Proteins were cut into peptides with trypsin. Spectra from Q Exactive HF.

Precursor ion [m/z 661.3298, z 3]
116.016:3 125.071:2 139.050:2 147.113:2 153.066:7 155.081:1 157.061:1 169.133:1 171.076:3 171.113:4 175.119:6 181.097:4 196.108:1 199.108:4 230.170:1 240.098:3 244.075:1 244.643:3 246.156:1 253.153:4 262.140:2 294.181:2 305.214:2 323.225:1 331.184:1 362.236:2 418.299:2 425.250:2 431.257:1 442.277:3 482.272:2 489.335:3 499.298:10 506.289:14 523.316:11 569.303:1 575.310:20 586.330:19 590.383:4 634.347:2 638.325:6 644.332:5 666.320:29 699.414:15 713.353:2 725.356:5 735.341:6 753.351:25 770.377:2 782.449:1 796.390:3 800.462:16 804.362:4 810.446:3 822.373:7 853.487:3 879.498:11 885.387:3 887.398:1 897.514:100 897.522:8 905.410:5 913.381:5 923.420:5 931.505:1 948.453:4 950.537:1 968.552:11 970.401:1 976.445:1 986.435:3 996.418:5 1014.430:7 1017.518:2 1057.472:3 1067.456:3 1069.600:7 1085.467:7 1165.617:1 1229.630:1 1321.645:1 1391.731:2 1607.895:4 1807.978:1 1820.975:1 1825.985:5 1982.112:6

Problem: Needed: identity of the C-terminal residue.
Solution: It is arginine (R).

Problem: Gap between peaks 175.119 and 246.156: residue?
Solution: gap=71.037; residue=alanine (A); residue mass=71.037

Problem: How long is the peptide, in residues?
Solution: It contains 17 residues.

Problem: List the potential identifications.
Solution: (tmtpro)-GSGC(cam)SC(cam)TAPTLSGPVAR [confident]

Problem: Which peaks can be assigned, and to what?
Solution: 155.08 is GP internal, 171.11 is VA internal, 175.12 is y1, 181.10 is PT-H2O internal, 199.11 is PT internal, 246.16 is y2, 305.21 is whole tag, 362.24 is b1, 425.25 is y4-NH3, 431.26 is b2-H2O, 442.28 is y4, 482.27 is y5-NH3, 499.30 is y5, 506.29 is b3, 569.30 is y6-NH3, 586.33 is y6, 638.33 is a4, 666.32 is b4, 699.41 is y7, 725.36 is a5, 735.34 is b5-H2O, 753.35 is b5, 782.45 is y8-H2O, 800.46 is y8, 879.50 is y9-H2O, 885.39 is a6, 897.51 is y9, 913.38 is b6, 950.54 is y10-H2O, 968.55 is y10, 986.44 is a7, 996.42 is b7-H2O, 1014.43 is b7, 1057.47 is a8, 1067.46 is b8-H2O, 1069.60 is y11, 1085.47 is b8, 1229.63 is y12